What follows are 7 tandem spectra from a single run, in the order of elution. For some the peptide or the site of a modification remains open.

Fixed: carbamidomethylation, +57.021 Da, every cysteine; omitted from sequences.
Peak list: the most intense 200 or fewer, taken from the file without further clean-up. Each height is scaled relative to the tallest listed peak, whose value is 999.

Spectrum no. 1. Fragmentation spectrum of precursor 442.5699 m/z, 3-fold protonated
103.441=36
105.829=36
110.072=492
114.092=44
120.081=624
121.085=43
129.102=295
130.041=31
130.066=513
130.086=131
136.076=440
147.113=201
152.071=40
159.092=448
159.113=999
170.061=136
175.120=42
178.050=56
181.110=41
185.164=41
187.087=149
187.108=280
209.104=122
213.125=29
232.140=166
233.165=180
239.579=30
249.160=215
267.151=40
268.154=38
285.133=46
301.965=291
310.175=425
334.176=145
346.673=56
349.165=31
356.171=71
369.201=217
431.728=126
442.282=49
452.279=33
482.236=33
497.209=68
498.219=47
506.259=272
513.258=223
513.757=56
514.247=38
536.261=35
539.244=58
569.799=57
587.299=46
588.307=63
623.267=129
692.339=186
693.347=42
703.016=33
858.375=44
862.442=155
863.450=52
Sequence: SVIYGLWHHGR selected as M+1
Assignment confidence: confident, 99%
Fragment matches: {"175.120": "y1", "232.140": "y2", "369.201": "y3", "506.259": "y4", "692.339": "y5", "346.673": "y5++", "862.442": "y7", "431.728": "y7++", "513.258": "y8++", "569.799": "y9++", "187.108": "b2", "159.113": "a2", "334.176": "int(IYG)", "110.072": "Imm-H", "136.076": "Imm-Y", "159.092": "Imm-W", "513.757": "y8++ isotope", "693.347": "y5 isotope", "863.450": "y7 isotope"}

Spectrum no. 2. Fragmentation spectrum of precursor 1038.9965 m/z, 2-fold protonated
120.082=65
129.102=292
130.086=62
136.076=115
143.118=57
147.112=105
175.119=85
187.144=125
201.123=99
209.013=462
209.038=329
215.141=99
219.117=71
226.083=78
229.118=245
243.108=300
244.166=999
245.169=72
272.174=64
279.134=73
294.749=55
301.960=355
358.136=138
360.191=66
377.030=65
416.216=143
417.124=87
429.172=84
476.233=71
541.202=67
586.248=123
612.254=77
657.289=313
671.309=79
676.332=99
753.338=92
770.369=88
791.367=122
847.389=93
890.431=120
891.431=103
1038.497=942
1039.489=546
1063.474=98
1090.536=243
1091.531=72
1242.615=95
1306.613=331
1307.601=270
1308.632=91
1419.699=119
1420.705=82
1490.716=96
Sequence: VENQDAIDTSIVN[Deamidated]M[Oxidation]LGDPK selected as M+1
Assignment confidence: fairly confident, 90%
Fragment matches: {"147.112": "y1", "244.166": "y2", "416.216": "y4", "676.332": "y6", "791.367": "y7", "890.431": "y8", "1090.536": "y10", "1306.613": "y12", "1419.699": "y13", "1490.716": "y14", "229.118": "b2", "586.248": "b5", "657.289": "b6", "770.369": "b7", "129.102": "y1-H2O", "130.086": "y1-NH3", "1242.615": "y12-CH4SO", "753.338": "b7-NH3", "201.123": "a2", "1038.497": "precursor++", "243.108": "int(NQ)", "358.136": "int(NQD)", "429.172": "int(NQDA)", "245.169": "y2 isotope", "891.431": "y8 isotope", "1091.531": "y10 isotope", "1420.705": "y13 isotope"}

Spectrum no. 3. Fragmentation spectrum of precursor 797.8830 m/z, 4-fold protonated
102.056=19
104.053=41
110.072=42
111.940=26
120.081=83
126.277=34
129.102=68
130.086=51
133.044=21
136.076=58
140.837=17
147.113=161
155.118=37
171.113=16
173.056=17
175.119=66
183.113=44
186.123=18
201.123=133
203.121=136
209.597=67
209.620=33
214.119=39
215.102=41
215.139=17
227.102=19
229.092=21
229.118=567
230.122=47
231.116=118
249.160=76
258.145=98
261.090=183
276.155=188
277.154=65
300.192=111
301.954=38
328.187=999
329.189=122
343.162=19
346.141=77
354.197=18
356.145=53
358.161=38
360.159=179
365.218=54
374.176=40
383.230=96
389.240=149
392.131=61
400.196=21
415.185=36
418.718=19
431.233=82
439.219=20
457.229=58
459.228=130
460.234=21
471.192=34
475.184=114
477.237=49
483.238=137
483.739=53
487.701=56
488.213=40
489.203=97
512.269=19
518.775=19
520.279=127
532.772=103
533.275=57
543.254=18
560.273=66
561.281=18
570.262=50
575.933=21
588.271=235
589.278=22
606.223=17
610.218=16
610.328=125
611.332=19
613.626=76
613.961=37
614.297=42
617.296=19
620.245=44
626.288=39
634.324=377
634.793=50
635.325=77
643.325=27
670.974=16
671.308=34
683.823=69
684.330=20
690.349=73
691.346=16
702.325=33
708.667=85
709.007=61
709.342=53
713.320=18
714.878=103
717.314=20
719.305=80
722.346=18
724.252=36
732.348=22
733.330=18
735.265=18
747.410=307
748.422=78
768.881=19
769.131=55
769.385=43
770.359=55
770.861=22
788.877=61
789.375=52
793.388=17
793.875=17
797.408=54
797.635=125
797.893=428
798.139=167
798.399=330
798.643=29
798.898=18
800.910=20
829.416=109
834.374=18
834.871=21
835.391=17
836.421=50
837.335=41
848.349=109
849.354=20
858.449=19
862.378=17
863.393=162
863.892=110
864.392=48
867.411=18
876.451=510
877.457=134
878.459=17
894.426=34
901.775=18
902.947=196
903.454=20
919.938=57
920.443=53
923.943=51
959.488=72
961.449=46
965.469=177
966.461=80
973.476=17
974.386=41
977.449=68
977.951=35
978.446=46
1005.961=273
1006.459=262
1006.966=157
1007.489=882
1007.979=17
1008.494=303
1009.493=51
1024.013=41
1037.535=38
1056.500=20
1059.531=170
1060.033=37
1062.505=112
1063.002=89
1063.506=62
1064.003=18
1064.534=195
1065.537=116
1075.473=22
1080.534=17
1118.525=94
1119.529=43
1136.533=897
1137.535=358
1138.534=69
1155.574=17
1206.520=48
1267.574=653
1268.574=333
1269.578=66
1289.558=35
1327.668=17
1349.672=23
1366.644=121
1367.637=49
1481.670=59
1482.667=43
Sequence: DQRPLPEEVIGDIGEHLTTIHLNCCDR selected as M+1
Assignment confidence: confident, 99%
Fragment matches: {"175.119": "y1", "724.252": "y5", "837.335": "y6", "974.386": "y7", "487.701": "y7++", "1289.558": "y10", "770.359": "y12++", "834.871": "y13++", "863.393": "y14++", "575.933": "y14+++", "919.938": "y15++", "613.626": "y15+++", "977.449": "y16++", "1005.961": "y17++", "670.974": "y17+++", "1062.505": "y18++", "708.667": "y18+++", "768.881": "y26++++", "400.196": "b3", "610.328": "b5", "354.197": "b6++", "836.421": "b7", "418.718": "b7++", "965.469": "b8", "483.238": "b8++", "1064.534": "b9", "532.772": "b9++", "1349.672": "b12", "690.349": "b6-NH3", "793.388": "precursor-NH3++++", "797.635": "precursor++++", "102.056": "Imm-E", "110.072": "Imm-H", "133.044": "Imm-C(cam)", "483.739": "b8++ isotope", "533.275": "b9++ isotope", "611.332": "b5 isotope", "613.961": "y15+++ isotope", "614.297": "y15+++ 2nd isotope", "671.308": "y17+++ isotope", "691.346": "b6-NH3 isotope", "709.007": "y18+++ isotope", "709.342": "y18+++ 2nd isotope", "769.131": "y26++++ isotope", "769.385": "y26++++ 2nd isotope", "770.861": "y12++ isotope", "797.893": "precursor++++ isotope", "798.139": "precursor++++ 2nd isotope", "863.892": "y14++ isotope", "864.392": "y14++ 2nd isotope", "920.443": "y15++ isotope", "977.951": "y16++ isotope", "978.446": "y16++ 2nd isotope", "1006.459": "y17++ isotope", "1006.966": "y17++ 2nd isotope", "1063.002": "y18++ isotope", "1063.506": "y18++ 2nd isotope", "1064.003": "y18++ 3rd isotope", "1065.537": "b9 isotope"}

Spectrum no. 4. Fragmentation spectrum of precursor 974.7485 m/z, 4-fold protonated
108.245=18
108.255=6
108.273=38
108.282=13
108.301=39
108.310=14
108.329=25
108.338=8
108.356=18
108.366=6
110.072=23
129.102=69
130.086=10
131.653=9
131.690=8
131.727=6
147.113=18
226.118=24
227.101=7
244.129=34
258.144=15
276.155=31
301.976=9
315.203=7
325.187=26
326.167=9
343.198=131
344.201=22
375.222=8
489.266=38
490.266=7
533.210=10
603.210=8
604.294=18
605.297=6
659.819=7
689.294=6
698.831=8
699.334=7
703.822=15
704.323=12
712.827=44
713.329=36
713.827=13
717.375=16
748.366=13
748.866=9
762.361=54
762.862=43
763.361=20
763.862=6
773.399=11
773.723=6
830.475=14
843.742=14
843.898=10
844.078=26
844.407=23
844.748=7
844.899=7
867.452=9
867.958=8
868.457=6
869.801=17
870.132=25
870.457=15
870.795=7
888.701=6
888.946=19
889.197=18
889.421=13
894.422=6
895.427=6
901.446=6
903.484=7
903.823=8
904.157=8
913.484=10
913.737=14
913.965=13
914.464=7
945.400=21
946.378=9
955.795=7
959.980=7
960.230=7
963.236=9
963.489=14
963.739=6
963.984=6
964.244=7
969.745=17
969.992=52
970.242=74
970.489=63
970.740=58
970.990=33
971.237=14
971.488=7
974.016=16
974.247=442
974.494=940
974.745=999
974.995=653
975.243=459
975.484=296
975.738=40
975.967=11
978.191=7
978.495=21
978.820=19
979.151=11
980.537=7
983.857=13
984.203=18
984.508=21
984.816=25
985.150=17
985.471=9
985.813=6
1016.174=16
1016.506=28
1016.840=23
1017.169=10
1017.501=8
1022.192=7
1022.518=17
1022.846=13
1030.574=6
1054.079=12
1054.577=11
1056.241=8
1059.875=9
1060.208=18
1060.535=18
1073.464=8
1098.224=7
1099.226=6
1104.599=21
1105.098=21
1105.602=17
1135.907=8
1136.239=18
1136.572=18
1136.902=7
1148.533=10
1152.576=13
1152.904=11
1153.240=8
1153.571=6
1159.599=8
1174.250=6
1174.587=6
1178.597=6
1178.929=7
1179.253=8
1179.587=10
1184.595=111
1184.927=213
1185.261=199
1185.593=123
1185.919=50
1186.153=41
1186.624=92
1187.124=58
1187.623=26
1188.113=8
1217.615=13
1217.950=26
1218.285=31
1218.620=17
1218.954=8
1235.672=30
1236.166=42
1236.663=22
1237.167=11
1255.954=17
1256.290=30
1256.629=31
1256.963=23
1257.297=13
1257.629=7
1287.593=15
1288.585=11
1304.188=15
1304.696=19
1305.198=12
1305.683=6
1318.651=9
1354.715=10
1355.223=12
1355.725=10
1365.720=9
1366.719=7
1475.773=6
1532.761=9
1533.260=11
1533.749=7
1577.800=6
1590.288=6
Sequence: KDVPCETDQLTHVYTFILRPDATYSILIDNVEK selected as M+2
Assignment confidence: confident, 99%
Fragment matches: {"147.113": "y1", "276.155": "y2", "375.222": "y3", "489.266": "y4", "604.294": "y5", "717.375": "y6", "830.475": "y7", "1030.574": "y9", "1365.720": "y12", "1577.800": "y14", "867.452": "y15++", "980.537": "y17++", "1054.079": "y18++", "1104.599": "y19++", "1186.153": "y20++", "1235.672": "y21++", "1304.188": "y22++", "869.801": "y22+++", "1354.715": "y23++", "903.484": "y23+++", "983.857": "y25+++", "1184.595": "y30+++", "888.701": "y30++++", "1217.615": "y31+++", "1255.954": "y32+++", "244.129": "b2", "343.198": "b3", "945.400": "b8", "1073.464": "b9", "1287.593": "b11", "712.827": "b12++", "762.361": "b13++", "843.898": "b14++", "894.422": "b15++", "843.742": "b21+++", "1532.761": "b26++", "1022.192": "b26+++", "1059.875": "b27+++", "1135.907": "b29+++", "129.102": "y1-H2O", "130.086": "y1-NH3", "258.144": "y2-H2O", "226.118": "b2-H2O", "227.101": "b2-NH3", "325.187": "b3-H2O", "326.167": "b3-NH3", "703.822": "b12-H2O++", "315.203": "a3", "969.745": "precursor-H2O++++", "969.992": "precursor-NH3++++", "974.247": "precursor++++", "603.210": "int(PCETD)", "110.072": "Imm-H", "344.201": "b3 isotope", "490.266": "y4 isotope", "605.297": "y5 isotope", "704.323": "b12-H2O++ isotope", "713.329": "b12++ isotope", "713.827": "b12++ 2nd isotope", "762.862": "b13++ isotope", "763.361": "b13++ 2nd isotope", "763.862": "b13++ 3rd isotope", "844.078": "b21+++ isotope", "844.407": "b21+++ 2nd isotope", "844.748": "b21+++ 3rd isotope", "867.958": "y15++ isotope", "868.457": "y15++ 2nd isotope", "870.132": "y22+++ isotope", "888.946": "y30++++ isotope", "889.197": "y30++++ 2nd isotope", "903.823": "y23+++ isotope", "904.157": "y23+++ 2nd isotope", "970.242": "precursor-NH3++++ isotope", "970.489": "precursor-NH3++++ 2nd isotope", "970.740": "precursor-NH3++++ 3rd isotope", "974.494": "precursor++++ isotope", "974.745": "precursor++++ 2nd isotope", "974.995": "precursor++++ 3rd isotope", "1022.518": "b26+++ isotope", "1022.846": "b26+++ 2nd isotope", "1054.577": "y18++ isotope", "1060.208": "b27+++ isotope", "1060.535": "b27+++ 2nd isotope", "1105.098": "y19++ isotope", "1105.602": "y19++ 2nd isotope", "1136.239": "b29+++ isotope", "1136.572": "b29+++ 2nd isotope", "1136.902": "b29+++ 3rd isotope", "1184.927": "y30+++ isotope", "1185.261": "y30+++ 2nd isotope", "1185.593": "y30+++ 3rd isotope", "1217.950": "y31+++ isotope", "1218.285": "y31+++ 2nd isotope", "1218.620": "y31+++ 3rd isotope", "1236.166": "y21++ isotope", "1236.663": "y21++ 2nd isotope", "1237.167": "y21++ 3rd isotope", "1256.290": "y32+++ isotope", "1256.629": "y32+++ 2nd isotope", "1256.963": "y32+++ 3rd isotope", "1288.585": "b11 isotope", "1304.696": "y22++ isotope", "1305.198": "y22++ 2nd isotope", "1355.223": "y23++ isotope", "1355.725": "y23++ 2nd isotope", "1366.719": "y12 isotope", "1533.260": "b26++ isotope", "1533.749": "b26++ 2nd isotope"}

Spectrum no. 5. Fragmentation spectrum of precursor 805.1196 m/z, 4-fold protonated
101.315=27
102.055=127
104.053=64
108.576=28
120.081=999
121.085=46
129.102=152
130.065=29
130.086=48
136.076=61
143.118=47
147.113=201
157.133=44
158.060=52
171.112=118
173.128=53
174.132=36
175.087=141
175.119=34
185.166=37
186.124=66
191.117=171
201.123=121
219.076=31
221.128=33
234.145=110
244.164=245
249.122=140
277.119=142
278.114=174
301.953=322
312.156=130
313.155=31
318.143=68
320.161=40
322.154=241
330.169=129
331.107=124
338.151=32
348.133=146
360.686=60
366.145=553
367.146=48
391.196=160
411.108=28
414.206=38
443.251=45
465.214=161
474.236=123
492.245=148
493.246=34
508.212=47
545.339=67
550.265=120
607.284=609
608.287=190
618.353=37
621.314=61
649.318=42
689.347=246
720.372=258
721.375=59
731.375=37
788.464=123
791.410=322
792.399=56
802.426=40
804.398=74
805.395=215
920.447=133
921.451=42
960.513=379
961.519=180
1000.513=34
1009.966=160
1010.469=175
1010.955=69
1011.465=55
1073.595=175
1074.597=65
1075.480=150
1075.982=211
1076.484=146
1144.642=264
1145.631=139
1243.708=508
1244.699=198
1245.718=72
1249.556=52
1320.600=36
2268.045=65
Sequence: GKPVDFVLCIGDDRSDEDMFEAIGNAMSK selected as M+1
Assignment confidence: fairly confident, 90%
Fragment matches: {"147.113": "y1", "234.145": "y2", "550.265": "y5", "607.284": "y6", "720.372": "y7", "360.686": "y7++", "791.410": "y8", "920.447": "y9", "186.124": "b2", "1009.966": "b18++", "1075.480": "b19++", "129.102": "y1-H2O", "130.086": "y1-NH3", "312.156": "int(PVD)", "102.055": "Imm-E", "104.053": "Imm-M", "120.081": "Imm-F", "121.085": "Imm-F isotope", "608.287": "y6 isotope", "721.375": "y7 isotope", "921.451": "y9 isotope", "1010.469": "b18++ isotope", "1075.982": "b19++ isotope", "1076.484": "b19++ 2nd isotope"}

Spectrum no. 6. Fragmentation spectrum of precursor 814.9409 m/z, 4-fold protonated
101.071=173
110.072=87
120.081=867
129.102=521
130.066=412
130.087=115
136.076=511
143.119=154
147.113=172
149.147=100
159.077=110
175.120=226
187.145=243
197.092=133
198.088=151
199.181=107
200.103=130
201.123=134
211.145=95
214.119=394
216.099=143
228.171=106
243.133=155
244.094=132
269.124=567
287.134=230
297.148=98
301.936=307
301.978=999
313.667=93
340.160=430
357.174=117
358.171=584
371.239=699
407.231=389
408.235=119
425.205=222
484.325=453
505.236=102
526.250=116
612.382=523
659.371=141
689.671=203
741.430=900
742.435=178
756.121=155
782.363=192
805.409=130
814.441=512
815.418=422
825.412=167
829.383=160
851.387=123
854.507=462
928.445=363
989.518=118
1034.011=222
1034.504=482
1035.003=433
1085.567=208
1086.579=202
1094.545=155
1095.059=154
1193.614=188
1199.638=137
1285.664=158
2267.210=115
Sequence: VNPPDHYIDILEGIVKPDGDITIEQLPVR selected as M+1
Assignment confidence: fairly confident, 85%
Other contenders: something else (doubtful, 15%)
Fragment matches: {"175.120": "y1", "371.239": "y3", "484.325": "y4", "612.382": "y5", "741.430": "y6", "854.507": "y7", "214.119": "b2", "526.250": "b9++", "1094.545": "b20++", "197.092": "b2-NH3", "505.236": "b5-H2O", "101.071": "Imm-Q", "110.072": "Imm-H", "136.076": "Imm-Y", "742.435": "y6 isotope"}

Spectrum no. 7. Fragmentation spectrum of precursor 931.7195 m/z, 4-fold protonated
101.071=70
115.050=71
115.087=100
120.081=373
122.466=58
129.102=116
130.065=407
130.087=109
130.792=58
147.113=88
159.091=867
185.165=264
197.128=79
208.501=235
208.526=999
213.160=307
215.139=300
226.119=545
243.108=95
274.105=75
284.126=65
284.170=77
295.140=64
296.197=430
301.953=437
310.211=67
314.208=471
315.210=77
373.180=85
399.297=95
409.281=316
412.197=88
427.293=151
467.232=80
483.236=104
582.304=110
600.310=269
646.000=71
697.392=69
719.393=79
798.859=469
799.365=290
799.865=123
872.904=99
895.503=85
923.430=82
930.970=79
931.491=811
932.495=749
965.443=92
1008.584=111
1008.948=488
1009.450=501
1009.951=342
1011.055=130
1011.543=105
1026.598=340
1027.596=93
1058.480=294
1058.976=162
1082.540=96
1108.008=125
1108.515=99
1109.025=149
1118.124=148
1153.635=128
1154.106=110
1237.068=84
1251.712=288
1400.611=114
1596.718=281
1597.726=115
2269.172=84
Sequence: VITLPQFGGLPQWAVVGDTFPVGCAFDESNVHHK selected as M+1
Assignment confidence: tentative, 45%
Other contenders: VLTLPQFGGLPQWAVVGDTFPVGCAFDESNVHHK selected as M+1 (tentative, 45%)
Mass alone cannot separate the I and L versions.
Fragment matches (top candidate): {"147.113": "y1", "284.170": "y2", "965.443": "y8", "1400.611": "y12", "1596.718": "y14", "798.859": "y14++", "1008.948": "y18++", "1058.480": "y19++", "1108.008": "y20++", "213.160": "b2", "314.208": "b3", "427.293": "b4", "1026.598": "b10", "1251.712": "b12", "129.102": "y1-H2O", "130.087": "y1-NH3", "296.197": "b3-H2O", "409.281": "b4-H2O", "895.503": "b9-H2O", "1008.584": "b10-H2O", "185.165": "a2", "399.297": "a4", "115.050": "int(GG)", "197.128": "int(PV)", "215.139": "int(IT)", "226.119": "int(PQ)", "274.105": "int(GDT)", "412.197": "int(PQW)", "483.236": "int(PQWA)", "582.304": "int(PQWAV)", "600.310": "int(PQFGGL)", "101.071": "Imm-Q", "120.081": "Imm-F", "159.091": "Imm-W", "315.210": "b3 isotope", "799.365": "y14++ isotope", "799.865": "y14++ 2nd isotope", "1009.450": "y18++ isotope", "1009.951": "y18++ 2nd isotope", "1027.596": "b10 isotope", "1058.976": "y19++ isotope", "1108.515": "y20++ isotope", "1109.025": "y20++ 2nd isotope", "1597.726": "y14 isotope"}

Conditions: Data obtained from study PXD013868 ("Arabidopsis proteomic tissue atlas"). Organism(s): Arabidopsis thaliana. Tissues homogenized, trypsin digested; full proteome fractionated by hydrophilic strong anion exchange (24 fractions), phosphopeptides IMAC-enriched and basic RP fractionated; native SEC (Superose 6, 80 fractions); DDA on Q Exactive HF. Sample conditions: strain: Columbia-0; genotype: wild type. enzyme=trypsin. Recorded with HCD fragmentation (instrument: Q Exactive HF).